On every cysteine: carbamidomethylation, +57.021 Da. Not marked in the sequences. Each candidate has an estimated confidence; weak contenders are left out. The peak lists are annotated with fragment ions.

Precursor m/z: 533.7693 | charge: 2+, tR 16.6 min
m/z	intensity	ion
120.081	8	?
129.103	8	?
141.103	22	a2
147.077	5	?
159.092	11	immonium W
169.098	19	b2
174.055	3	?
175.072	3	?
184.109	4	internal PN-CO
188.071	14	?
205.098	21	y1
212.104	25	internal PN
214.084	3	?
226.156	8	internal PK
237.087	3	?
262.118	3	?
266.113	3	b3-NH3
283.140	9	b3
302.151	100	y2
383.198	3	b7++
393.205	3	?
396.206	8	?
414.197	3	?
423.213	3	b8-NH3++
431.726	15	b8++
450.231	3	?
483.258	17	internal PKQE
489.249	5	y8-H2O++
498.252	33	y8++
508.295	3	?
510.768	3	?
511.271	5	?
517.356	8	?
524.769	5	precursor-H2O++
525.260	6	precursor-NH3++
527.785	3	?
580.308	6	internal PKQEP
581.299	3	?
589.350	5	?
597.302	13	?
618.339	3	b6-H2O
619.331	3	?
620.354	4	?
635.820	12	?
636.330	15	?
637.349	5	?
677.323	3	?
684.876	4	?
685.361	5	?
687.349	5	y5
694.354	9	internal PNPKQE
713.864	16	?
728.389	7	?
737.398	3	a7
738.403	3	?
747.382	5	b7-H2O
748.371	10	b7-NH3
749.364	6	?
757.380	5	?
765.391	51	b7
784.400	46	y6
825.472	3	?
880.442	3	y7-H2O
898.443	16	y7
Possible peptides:
  APNPKQEPW - firm, 99%
Modified residues: none | Chemical formula: C49H71N13O14 | Monoisotopic mass: 1065.5243 Da | Precursor mass error: -0.3 ppm | Bond coverage: 6 of 8 | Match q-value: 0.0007 | Taxon: Homo sapiens

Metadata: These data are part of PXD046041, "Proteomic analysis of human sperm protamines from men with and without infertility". The sample was obtained from Homo sapiens. The sample: material: sperm; extract: acid-extracted protamines, gel bands of protamine 1 and 2. The digestion used chymotrypsin. Spectra from Orbitrap Fusion Lumos.